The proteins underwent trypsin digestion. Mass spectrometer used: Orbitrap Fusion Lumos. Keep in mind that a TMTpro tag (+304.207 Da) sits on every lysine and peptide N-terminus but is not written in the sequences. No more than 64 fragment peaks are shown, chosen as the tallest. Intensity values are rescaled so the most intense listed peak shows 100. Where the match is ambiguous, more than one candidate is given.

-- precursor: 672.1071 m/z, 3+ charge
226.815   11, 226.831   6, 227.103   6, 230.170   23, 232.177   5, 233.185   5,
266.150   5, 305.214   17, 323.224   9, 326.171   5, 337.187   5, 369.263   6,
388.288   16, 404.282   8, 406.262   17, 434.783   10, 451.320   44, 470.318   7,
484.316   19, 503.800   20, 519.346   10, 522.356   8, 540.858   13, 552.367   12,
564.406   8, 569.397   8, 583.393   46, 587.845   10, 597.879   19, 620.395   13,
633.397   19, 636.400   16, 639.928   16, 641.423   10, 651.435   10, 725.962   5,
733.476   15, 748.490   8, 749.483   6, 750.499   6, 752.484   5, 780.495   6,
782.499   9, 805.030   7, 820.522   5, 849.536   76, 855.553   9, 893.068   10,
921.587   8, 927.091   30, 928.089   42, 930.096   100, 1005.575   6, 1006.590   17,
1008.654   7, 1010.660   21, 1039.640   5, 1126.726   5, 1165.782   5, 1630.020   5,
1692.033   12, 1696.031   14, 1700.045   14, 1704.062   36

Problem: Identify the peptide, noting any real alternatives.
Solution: TLTLKPTSLK [99%]

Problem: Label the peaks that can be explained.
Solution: cleaved tag at 305.214; b1 at 406.262; y1 at 451.320; b2 at 519.346; y2 at 564.406; b5++ at 583.393; b3 at 620.395; y6++ at 641.423; y3 at 651.435; b8++ at 725.962; b4 at 733.476; y8++ at 748.490; y4 at 752.484; b9++ at 782.499; y9++ at 805.030; y5 at 849.536; b5 at 1165.782

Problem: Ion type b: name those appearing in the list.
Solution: b1, b2, b3, b4, b5, b8 and b9.